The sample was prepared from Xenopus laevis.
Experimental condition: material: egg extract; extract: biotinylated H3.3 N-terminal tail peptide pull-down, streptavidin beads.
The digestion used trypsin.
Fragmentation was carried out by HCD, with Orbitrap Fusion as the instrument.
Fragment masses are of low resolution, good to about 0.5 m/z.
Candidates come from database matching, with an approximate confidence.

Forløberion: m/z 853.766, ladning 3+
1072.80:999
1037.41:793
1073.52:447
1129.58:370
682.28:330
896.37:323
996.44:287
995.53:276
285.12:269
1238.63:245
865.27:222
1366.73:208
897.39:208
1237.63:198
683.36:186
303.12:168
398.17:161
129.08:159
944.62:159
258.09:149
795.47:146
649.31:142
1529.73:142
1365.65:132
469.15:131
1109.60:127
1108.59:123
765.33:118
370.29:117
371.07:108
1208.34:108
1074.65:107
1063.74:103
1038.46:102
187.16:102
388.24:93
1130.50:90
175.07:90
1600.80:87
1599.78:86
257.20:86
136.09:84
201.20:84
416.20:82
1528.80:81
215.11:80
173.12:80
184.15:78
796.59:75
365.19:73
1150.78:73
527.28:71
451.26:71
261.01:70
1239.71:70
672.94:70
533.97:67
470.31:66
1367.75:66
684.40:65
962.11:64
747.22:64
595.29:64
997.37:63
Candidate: GSGTIAGESSLAYKEIVTISMVSCR
Match confidence: firm
Modifications: none | Molecular formula: C108H183N29O38S2 | Calculated monoisotopic mass: 2558.2720 Da | Bond coverage: 17 of 24 | Protein: acetyl-CoA carboxylase (LOC108715603, A0A1L8HZX3) | Protein positions: 1878-1902 | Protein's organism: Xenopus laevis | Order taken from the database: G1-S2, G3-T4, E8-L11, M21-V22, S23-C24
Marked peaks:
1072.80: y20++
1037.41: y19++
682.28: y6+
896.37: y8+
995.53: y9+
285.12: b4-H2O+
897.39: y8+ isotope
1237.63: y11+
303.12: b4+
398.17: b5-H2O+ or y7++
795.47: y7+
1365.65: y12+
469.15: b6-H2O+
1108.59: y10+
765.33: y13++
1208.34: y23++
1063.74: y20-H2O++
388.24: a5+
175.07: y1+
1600.80: y14+ isotope
1599.78: y14+
136.09: immonium Y
416.20: b5+
1528.80: y13+
184.15: b3-H2O+
796.59: y7+ isotope
365.19: y3+
527.28: b7-NH3+
261.01: y2-NH3+
672.94: y18+++
533.97: y14+++
595.29: y5+